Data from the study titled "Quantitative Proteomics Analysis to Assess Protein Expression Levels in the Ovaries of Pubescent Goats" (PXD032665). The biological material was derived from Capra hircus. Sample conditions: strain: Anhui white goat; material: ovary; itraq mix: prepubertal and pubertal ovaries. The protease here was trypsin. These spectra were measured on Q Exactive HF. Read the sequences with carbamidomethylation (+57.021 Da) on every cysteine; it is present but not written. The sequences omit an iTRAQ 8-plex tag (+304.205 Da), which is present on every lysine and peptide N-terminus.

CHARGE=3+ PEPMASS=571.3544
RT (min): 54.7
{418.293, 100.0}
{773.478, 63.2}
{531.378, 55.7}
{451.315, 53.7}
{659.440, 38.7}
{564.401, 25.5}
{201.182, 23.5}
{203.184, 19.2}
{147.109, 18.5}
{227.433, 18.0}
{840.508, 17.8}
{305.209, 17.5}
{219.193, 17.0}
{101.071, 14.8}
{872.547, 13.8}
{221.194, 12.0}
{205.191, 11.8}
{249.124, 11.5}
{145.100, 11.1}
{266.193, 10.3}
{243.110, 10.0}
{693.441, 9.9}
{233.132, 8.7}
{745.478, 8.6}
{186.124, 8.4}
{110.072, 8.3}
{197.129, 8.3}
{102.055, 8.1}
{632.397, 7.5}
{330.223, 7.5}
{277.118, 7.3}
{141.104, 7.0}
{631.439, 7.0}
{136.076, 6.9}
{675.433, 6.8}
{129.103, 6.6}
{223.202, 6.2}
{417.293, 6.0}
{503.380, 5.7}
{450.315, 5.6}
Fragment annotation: {"451.315": "y1", "564.401": "y2", "693.441": "y3", "840.508": "y4", "418.293": "b1", "531.378": "b2", "659.440": "b3", "773.478": "b4", "872.547": "b5", "675.433": "y3-H2O", "503.380": "a2", "631.439": "a3", "745.478": "a4", "243.110": "internal-QN", "249.124": "internal-FE-CO", "277.118": "internal-FE", "101.071": "immonium Q", "102.055": "immonium E", "305.209": "tag ion"}
Best candidate: LIQNVFEIK
Certainty: 0.99
PTMs: only the fixed ones; Elemental formula: C66[13C]14H134N18[15N]2O20; Calculated monoisotopic mass: 1711.0494 Da; Share of listed intensity explained: 68%; Residues whose order the peaks leave open: none